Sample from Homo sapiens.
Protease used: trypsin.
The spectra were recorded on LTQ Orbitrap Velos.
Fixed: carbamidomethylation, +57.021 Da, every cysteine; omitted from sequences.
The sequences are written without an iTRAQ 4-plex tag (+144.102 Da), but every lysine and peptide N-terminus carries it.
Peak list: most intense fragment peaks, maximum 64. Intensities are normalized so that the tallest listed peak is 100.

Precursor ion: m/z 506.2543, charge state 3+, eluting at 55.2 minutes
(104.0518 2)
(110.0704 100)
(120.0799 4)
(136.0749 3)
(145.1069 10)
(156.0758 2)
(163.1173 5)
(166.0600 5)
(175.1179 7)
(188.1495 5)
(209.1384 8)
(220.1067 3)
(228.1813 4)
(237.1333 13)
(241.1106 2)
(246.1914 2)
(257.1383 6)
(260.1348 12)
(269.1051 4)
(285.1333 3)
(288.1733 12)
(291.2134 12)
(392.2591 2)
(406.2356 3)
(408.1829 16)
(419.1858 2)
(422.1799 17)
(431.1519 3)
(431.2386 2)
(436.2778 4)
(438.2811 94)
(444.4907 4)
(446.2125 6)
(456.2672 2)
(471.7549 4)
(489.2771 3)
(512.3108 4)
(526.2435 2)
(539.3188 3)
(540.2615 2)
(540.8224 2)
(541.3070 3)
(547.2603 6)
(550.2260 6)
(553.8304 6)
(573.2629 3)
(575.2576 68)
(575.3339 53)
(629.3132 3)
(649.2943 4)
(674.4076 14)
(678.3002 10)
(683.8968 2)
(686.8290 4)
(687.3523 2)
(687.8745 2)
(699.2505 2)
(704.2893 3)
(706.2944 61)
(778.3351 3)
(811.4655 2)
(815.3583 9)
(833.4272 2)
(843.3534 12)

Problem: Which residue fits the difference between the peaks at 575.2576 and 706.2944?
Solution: With a residue mass of 131.0405, methionine (M) matches the gap of 131.0368.

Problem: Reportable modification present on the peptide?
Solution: None to report.

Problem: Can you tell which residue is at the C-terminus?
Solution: Lysine, written K.

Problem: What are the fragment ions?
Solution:
y1 +K: 291.21
y2 +F: 438.28
y3 +H: 575.33
y3 2+: 288.17
y4 +V: 674.41
y5 +H: 811.47
y5 2+: 406.24
y6 2+ +M: 471.75
y8 2+ +WE: 629.31
b1 +D: 260.13
b2 +W: 446.21
b3 +E: 575.26
b4 +M: 706.29
b5 +H: 843.35
b5 2+: 422.18
a3: 547.26
a4: 678.30
a5: 815.36
internal-HV-CO: 209.14
internal-HV: 237.13
internal-MH-CO: 241.11
internal-HF-CO: 257.14
internal-MH: 269.11
internal-HF: 285.13
imm M: 104.05
imm H: 110.07
imm F: 120.08
cleaved tag: 145.11

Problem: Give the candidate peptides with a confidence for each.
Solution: DWEMHVHFK
Estimated confidence: very strong

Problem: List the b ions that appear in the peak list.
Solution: b1, b2, b3, b4 and b5.